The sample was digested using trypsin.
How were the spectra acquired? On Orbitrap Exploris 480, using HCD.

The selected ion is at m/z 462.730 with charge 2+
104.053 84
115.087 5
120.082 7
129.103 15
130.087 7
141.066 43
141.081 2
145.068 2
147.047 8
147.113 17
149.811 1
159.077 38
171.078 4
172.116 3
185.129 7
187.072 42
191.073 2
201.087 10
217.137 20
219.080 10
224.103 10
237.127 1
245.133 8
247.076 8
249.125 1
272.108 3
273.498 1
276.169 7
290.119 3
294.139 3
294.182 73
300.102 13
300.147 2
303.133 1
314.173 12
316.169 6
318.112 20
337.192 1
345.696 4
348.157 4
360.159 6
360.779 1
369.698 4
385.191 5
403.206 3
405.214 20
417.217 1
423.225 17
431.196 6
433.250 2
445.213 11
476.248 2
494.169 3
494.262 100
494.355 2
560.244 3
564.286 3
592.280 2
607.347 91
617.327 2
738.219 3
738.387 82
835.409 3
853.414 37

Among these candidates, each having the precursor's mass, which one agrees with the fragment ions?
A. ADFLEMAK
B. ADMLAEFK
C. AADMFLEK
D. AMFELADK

ADMLAEFK, candidate B. Matched ions (b and y): 5 for A, 11 for B, 2 for C and 3 for D.

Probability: 99%
Marked peaks: 104.053 is Imm-M, 120.082 is Imm-F, 129.103 is y1-H2O, 130.087 is y1-NH3, 147.113 is y1, 159.077 is a2, 185.129 is int LA, 187.072 is b2, 201.087 is int AE, 217.137 is int ML-CO, 219.080 is int DM-CO, 245.133 is int ML, 247.076 is int DM, 276.169 is y2-H2O, 290.119 is a3, 294.182 is y2, 300.102 is b3-H2O, 314.173 is int LAE, 316.169 is int MLA, 318.112 is b3, 348.157 is int AEF, 360.159 is int DML, 369.698 is y6²⁺, 405.214 is y3-H2O, 423.225 is y3, 431.196 is b4, 445.213 is int MLAE, 476.248 is y4-H2O, 494.262 is y4, 607.347 is y5, 738.387 is y6, 835.409 is y7-H2O, 853.414 is y7